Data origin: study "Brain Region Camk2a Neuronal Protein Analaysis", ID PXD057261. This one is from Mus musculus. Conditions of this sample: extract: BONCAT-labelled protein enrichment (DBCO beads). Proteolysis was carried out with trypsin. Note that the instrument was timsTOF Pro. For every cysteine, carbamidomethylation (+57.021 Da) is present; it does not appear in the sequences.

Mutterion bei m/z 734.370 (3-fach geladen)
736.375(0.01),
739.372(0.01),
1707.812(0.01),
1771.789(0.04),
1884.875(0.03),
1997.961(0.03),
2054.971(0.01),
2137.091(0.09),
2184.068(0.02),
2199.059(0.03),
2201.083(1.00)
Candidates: {"LM[Oxidation]EREERENNLPEDILGK": "possible, 60%", "something unlisted": "possible, 40%"}
Neutral mass: 2200.088 Da
Labelled peaks: parent 2201.083; b14 1771.789; b16 1997.961; b15 1884.875; b17 2054.971